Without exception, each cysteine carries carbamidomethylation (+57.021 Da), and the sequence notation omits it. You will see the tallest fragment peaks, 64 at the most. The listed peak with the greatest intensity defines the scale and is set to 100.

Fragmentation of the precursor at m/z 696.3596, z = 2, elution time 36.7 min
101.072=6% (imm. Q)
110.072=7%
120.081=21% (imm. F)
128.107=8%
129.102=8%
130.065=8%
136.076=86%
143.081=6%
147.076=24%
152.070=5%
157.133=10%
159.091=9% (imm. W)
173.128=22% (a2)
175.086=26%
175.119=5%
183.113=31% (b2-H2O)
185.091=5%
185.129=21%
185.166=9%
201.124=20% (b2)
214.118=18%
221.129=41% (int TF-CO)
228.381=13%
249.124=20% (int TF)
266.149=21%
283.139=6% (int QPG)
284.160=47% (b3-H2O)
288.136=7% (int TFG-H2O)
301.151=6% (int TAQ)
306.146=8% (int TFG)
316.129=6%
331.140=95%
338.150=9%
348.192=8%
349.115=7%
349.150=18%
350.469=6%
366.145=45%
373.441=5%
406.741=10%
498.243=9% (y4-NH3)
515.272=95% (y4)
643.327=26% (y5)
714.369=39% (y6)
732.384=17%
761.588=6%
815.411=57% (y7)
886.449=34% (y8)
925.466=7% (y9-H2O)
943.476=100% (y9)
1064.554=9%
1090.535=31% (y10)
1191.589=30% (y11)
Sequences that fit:
* VTTFGATAQPGRW, probability 99%
Calculated monoisotopic mass: 1390.6993 Da; Precursor mass error: +3.8 ppm; Intensity explained: 56%; Protein: Peptidase, M16 family (CCNA_02721, A0A0H3CCX1); Position in protein: 385-397; Species: Caulobacter vibrioides; Observed mass: 1390.705 Da; Peptide ends: one end was not made by the enzyme; Residues the ladder does not order: V1-T2, P10-W13

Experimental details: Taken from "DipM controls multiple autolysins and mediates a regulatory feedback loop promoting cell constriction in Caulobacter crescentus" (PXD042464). The biological material was derived from Caulobacter vibrioides. The digesting enzyme was trypsin. The mass spectrometer used was Q Exactive Plus, with HCD as the fragmentation method.